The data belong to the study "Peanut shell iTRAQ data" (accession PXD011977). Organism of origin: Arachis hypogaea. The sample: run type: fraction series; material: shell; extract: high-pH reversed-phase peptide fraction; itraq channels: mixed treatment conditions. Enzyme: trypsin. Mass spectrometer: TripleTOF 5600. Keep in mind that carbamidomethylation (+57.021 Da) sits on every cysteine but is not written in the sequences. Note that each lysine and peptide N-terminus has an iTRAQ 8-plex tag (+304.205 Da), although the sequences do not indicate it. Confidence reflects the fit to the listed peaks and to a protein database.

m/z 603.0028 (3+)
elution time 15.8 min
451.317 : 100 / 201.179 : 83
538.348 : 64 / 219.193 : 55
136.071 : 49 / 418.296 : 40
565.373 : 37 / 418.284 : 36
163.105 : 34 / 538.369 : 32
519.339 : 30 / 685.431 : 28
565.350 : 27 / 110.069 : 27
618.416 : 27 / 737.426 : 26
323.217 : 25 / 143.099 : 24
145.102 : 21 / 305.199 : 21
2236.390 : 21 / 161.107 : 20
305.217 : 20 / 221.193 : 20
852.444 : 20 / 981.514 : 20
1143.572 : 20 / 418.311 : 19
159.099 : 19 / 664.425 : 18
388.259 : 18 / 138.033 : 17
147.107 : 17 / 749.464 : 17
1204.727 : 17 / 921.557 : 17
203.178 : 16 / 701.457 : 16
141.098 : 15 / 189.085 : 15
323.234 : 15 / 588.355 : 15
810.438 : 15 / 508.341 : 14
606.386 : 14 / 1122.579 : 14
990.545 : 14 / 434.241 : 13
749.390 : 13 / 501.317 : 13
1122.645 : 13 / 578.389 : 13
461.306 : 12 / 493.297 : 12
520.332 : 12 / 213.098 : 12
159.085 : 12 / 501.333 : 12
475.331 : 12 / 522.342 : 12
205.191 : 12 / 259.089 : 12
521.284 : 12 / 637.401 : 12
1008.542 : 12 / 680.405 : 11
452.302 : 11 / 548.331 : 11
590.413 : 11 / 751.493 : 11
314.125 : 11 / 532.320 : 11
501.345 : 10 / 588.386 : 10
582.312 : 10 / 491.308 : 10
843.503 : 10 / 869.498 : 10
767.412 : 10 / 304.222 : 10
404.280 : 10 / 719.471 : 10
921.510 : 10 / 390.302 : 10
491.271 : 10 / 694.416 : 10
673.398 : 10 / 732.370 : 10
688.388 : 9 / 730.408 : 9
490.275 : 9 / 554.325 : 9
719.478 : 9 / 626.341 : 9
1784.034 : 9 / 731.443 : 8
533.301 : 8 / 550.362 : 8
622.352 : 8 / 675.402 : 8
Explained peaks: 451.317 y1, 538.348 y2, 685.431 y3, 418.296 b1, 519.339 b2, 618.416 b3, 719.471 b4, 921.510 b6, 1008.542 b7, 1122.579 b8, 520.332 y2-H2O, 501.333 b2-H2O, 701.457 b4-H2O, 990.545 b7-H2O, 390.302 a1, 590.413 a3
Sequences that fit:
  ITVTSDSNFSK: confident
PTMs: only the fixed ones | Formula: C65[13C]14H131N19[15N]2O26 | Precursor error: -6.6 ppm | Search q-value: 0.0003 | Protein: 60S ribosomal protein (Ahy_A06g027370, A0A444YJU5) | Residues: 66-76 | Organism: Arachis hypogaea